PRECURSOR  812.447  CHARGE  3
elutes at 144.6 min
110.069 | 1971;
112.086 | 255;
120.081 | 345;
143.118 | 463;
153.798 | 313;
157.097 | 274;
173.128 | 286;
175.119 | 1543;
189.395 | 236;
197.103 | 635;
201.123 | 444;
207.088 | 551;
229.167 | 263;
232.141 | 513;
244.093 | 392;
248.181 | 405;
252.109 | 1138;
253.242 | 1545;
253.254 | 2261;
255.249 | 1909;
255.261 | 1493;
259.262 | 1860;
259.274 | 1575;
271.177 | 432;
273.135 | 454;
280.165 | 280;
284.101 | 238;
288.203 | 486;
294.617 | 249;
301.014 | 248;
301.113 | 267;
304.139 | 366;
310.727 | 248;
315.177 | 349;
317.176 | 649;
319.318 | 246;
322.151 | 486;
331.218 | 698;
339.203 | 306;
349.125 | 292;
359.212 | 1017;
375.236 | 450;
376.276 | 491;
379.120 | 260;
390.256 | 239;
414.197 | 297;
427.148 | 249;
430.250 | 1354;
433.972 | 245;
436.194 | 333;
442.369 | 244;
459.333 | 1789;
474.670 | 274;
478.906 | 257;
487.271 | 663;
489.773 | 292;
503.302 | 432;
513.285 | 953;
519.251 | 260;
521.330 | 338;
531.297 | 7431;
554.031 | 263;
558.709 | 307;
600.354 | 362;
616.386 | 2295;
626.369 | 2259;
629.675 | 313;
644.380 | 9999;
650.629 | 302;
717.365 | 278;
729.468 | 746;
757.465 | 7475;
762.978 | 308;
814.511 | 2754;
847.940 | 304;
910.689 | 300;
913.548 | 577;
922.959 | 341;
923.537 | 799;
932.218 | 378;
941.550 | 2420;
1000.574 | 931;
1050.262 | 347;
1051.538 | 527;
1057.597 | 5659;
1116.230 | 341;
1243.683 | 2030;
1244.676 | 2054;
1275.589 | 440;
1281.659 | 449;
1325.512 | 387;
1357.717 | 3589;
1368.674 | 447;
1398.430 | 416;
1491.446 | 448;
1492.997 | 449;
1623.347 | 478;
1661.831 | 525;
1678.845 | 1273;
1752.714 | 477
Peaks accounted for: y1 +R at 175.12; y2 +I at 288.20; y3 +S at 375.24; y8 at 814.51; y10 +GE at 1000.57; y11 +G at 1057.60; y12 +W at 1243.68; y13 +N at 1357.72; b1 +(+229.16)-E at 359.21; b2 +A at 430.25; b3 +T at 531.30; b4 +I at 644.38; b5 +I at 757.47; b7 +PS at 941.55; b14 at 1678.85; y2-17 at 271.18; b3-18 at 513.29; b4-18 at 626.37; b7-18 at 923.54; b14-17 at 1661.83; a1 at 331.22; a3 at 503.30; a4 at 616.39; a5 at 729.47; internal-GV at 157.10; internal-SI-28 at 173.13; internal-SI at 201.12; internal-GGE at 244.09; internal-HN at 252.11; internal-GGEG at 301.11; internal-PSH-18 at 304.14; internal-PSH at 322.15; internal-PSHN at 436.19; immonium H at 110.07; immonium R-17 at 112.09; y12 iso1 at 1244.68
Possible peptides:
1. (+229.16)-EATIIPSHNWGGEGLLGVSIR 99%
Molecular formula: C106[13C]4H176N29[15N]O32
Theoretical neutral mass: 2434.3171 Da
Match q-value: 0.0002
Species: Mytilus galloprovincialis
Observed mass: 2434.319 Da
Residues whose order the peaks leave open: P6-S7, G12-E13, L15-V18

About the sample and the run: The sample was sourced from Mytilus galloprovincialis. Conditions of this sample: material: oocytes; multiplexed conditions: seawater control, DMSO 1.5 M, ethylene glycol 1.5 M, each cryoprotectant with flash freezing or monitored slow freezing; fraction: 6. The protease here was trypsin. Instrument of acquisition: LTQ Orbitrap Elite.